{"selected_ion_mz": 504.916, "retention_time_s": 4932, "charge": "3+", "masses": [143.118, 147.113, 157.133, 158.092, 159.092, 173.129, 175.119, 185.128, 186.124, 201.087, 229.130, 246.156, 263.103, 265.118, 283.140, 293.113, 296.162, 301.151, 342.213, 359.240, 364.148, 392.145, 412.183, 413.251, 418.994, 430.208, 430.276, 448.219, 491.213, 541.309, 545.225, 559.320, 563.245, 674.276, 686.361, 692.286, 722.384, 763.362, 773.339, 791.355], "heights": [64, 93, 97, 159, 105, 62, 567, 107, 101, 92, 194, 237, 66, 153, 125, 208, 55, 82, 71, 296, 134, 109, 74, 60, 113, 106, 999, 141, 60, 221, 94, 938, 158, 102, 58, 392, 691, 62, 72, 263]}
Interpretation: DGKFDEVYEALAR
Chance of being right: 99%
Modifications: none; Formula: C67H101N17O23; Theoretical neutral mass: 1511.7256 Da; Matched intensity: 91%; Cleavages seen: 10 of 12; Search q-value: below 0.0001; Source protein: Ectonucleotide pyrophosphatase/phosphodiesterase family member 5 (ENPP5, A0A3Q2HFH0); Precursor neutral mass: 1511.726 Da; Residues whose order the peaks leave open: D1-K3
Fragment assignments:
* 157.133 = int AL-CO
* 158.092 = y1-NH3
* 175.119 = y1
* 185.128 = int AL
* 186.124 = int GK
* 201.087 = int EA
* 229.130 = y2-NH3
* 246.156 = y2
* 263.103 = int FD
* 265.118 = int YE-CO
* 283.140 = b3-H2O
* 293.113 = int YE
* 301.151 = b3
* 342.213 = y3-NH3
* 359.240 = y3
* 364.148 = int YEA
* 392.145 = int FDE
* 413.251 = y4-NH3
* 430.208 = b4-H2O
* 430.276 = y4
* 448.219 = b4
* 491.213 = int FDEV
* 541.309 = y5-H2O
* 559.320 = y5
* 563.245 = b5
* 674.276 = b6-H2O
* 692.286 = b6
* 722.384 = y6
* 763.362 = a7
* 773.339 = b7-H2O
* 791.355 = b7

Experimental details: Sample from Equus caballus. Digestion enzyme: trypsin. These are HCD spectra.